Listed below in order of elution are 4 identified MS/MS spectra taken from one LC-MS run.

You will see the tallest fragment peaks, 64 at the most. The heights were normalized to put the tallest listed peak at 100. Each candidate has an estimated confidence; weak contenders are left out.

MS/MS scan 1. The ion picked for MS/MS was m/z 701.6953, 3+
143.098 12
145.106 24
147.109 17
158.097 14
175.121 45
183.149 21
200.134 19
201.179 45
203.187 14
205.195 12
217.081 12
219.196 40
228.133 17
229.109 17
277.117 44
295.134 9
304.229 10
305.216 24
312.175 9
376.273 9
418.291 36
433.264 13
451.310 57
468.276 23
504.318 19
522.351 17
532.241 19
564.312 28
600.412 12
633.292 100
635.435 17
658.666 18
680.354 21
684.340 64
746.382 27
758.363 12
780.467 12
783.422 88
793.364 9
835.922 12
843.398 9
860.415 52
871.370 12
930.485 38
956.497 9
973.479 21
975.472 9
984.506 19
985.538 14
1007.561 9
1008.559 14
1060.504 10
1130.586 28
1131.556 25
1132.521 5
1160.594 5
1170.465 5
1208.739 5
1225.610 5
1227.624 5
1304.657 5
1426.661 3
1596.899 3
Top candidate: [+304.2054]-YSEVFEAINITNNER - 99%
Modifications: an iTRAQ 8-plex tag on the N-terminus
Calculated mass: 2102.0587 Da
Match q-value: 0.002
Matched peaks: 175.12 = y1 | 468.28 = b1 | 532.24 = y4 | 633.29 = y5 | 684.34 = b3 | 746.38 = y6 | 783.42 = b4 | 843.40 = y7-NH3 | 860.42 = y7 | 930.49 = b5 | 956.50 = y8-NH3 | 1130.59 = b7

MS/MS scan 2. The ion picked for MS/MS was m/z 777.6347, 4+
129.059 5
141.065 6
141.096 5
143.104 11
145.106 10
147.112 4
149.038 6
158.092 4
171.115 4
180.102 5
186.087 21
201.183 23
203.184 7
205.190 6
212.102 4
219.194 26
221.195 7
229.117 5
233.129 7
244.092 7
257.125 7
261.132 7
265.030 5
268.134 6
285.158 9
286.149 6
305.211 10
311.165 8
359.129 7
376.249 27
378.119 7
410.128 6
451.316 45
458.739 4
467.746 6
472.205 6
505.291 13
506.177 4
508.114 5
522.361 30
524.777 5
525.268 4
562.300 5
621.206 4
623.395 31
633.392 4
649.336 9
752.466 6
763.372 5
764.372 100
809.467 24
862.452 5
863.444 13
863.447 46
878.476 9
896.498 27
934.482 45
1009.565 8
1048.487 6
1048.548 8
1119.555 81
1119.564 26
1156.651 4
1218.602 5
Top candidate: [+304.2054]-AEGSDVANAVLDGADC[+45.9877]IM[+15.9949]LSGETAK[+304.2054] - 99%
Modifications: an iTRAQ 8-plex tag on the N-terminus, methylthio (MMTS) blocking on C16, oxidation on M18 and an iTRAQ 8-plex tag on K25
Calculated mass: 3106.5082 Da
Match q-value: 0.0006
Matched peaks: 158.09 = internal-AN-CO | 186.09 = internal-AN | 229.12 = internal-LD | 244.09 = internal-DGA | 257.13 = internal-ANA | 265.03 = internal-DC[+45.9877] | 305.21 = tag ion | 376.25 = b1 | 451.32 = y1 | 505.29 = b2 | 522.36 = y2 | 623.40 = y3 | 649.34 = b4 | 764.37 = b5 | 809.47 = y5 | 863.44 = b6 | 878.48 = y6-H2O | 896.50 = y6 | 934.48 = b7 | 1009.57 = y7 | 1119.56 = b9

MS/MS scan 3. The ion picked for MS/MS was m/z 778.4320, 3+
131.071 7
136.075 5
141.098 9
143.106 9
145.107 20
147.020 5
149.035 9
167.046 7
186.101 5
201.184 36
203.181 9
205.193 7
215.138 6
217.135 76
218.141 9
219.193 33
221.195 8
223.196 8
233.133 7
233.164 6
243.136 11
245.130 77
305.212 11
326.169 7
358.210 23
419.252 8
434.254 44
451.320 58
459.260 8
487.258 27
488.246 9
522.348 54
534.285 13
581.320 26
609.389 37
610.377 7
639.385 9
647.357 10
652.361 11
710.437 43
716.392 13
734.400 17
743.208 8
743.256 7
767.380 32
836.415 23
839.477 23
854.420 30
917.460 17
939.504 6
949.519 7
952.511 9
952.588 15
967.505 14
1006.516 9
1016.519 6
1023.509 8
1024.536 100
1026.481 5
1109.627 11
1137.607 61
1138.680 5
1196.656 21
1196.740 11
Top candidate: [+304.2054]-EFADSLGIPFLETSAK[+304.2054] - 99%
Modifications: an iTRAQ 8-plex tag on the N-terminus and an iTRAQ 8-plex tag on K16
Calculated mass: 2332.2776 Da
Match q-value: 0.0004
Matched peaks: 215.14 = internal-LE-CO | 217.14 = internal-PF-CO | 243.14 = internal-LE | 245.13 = internal-PF | 305.21 = tag ion | 358.21 = internal-IPF | 434.25 = b1 | 451.32 = y1 | 487.26 = internal-PFLE | 522.35 = y2 | 581.32 = b2 | 609.39 = y3 | 652.36 = b3 | 710.44 = y4 | 767.38 = b4 | 836.42 = b5-H2O | 839.48 = y5 | 854.42 = b5 | 939.50 = a6 | 967.51 = b6 | 1006.52 = b7-H2O | 1024.54 = b7 | 1137.61 = b8

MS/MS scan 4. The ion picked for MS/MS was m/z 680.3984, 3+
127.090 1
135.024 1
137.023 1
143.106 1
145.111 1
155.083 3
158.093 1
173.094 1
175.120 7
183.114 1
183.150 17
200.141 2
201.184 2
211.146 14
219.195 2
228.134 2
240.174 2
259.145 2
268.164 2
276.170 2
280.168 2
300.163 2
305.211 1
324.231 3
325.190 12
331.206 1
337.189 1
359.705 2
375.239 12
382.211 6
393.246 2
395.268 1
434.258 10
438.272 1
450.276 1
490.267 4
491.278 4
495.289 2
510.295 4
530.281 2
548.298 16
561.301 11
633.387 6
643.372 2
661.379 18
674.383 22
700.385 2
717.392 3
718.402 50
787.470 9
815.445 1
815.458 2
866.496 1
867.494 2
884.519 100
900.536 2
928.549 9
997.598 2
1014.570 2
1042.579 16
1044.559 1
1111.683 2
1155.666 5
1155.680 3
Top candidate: [+304.2054]-EGGLGPLNIPLLADVTR - 99%
Modifications: an iTRAQ 8-plex tag on the N-terminus
Calculated mass: 2038.1729 Da
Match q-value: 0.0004
Matched peaks: 155.08 = internal-GP | 158.09 = y1-NH3 | 175.12 = y1 | 183.15 = internal-PL-CO | 200.14 = internal-LN-CO | 211.15 = internal-PL | 228.13 = internal-LN | 259.15 = y2-NH3 | 268.16 = internal-LGP | 276.17 = y2 | 305.21 = tag ion | 324.23 = internal-IPL | 325.19 = internal-PLN | 375.24 = y3 | 382.21 = internal-GPLN | 395.27 = internal-PLLA | 434.26 = b1 | 438.27 = internal-PLNI | 490.27 = y4 | 491.28 = b2 | 510.30 = internal-PLLAD | 530.28 = b3-H2O | 548.30 = b3 | 561.30 = y5 | 633.39 = a4 | 643.37 = b4-H2O | 661.38 = b4 | 674.38 = y6 | 700.39 = b5-H2O | 718.40 = b5 | 787.47 = y7 | 815.46 = b6 | 866.50 = y8-H2O | 867.49 = y8-NH3 | 884.52 = y8 | 928.55 = b7 | 997.60 = y9 | 1042.58 = b8 | 1155.67 = b9

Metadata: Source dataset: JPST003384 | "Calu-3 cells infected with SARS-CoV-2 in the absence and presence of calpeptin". The origin of the sample is Homo sapiens. Protease used: trypsin. The measurements were made on TripleTOF 5600.